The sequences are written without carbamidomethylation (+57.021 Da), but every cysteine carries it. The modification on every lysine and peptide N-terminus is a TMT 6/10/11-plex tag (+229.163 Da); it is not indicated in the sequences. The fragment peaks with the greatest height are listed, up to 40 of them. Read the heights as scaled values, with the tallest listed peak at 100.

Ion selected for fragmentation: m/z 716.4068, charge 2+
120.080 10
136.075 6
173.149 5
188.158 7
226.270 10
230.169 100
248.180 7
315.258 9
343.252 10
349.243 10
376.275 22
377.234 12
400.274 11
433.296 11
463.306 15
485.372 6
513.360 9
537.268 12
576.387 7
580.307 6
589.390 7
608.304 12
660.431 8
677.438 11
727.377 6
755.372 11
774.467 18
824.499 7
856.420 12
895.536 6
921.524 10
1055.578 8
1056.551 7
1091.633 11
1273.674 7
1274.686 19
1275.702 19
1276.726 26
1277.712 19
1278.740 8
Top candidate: FCAFTLSK
P(correct): 99%
Modified residues: only the fixed ones
Theoretical neutral mass: 1430.7998 Da
Explained intensity: 51%
Bond coverage: 7 of 7
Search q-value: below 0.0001
Source protein: Dihydroxyacetone phosphate acyltransferase (GNPAT, O15228)
Residues: 121-128
Neutral mass: 1430.799 Da
Order not fixed by the main ion series: none
Peak assignments: 120.080 (imm F) | 230.169 (intact tag) | 349.243 (a1) | 376.275 (y1) | 377.234 (b1) | 463.306 (y2) | 537.268 (b2) | 576.387 (y3) | 580.307 (a3) | 608.304 (b3) | 677.438 (y4) | 727.377 (a4) | 755.372 (b4) | 824.499 (y5) | 856.420 (b5) | 895.536 (y6) | 1055.578 (y7)

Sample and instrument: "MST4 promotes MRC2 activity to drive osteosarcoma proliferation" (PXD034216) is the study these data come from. The specimen is from Homo sapiens. Recorded for this sample: strain: SaOS-2; material: osteosarcoma cells; tmt mix: MST4 overexpression and empty vector control, three replicates each. Proteins were cut into peptides with trypsin. Note that the data were acquired on Orbitrap Fusion with HCD fragmentation.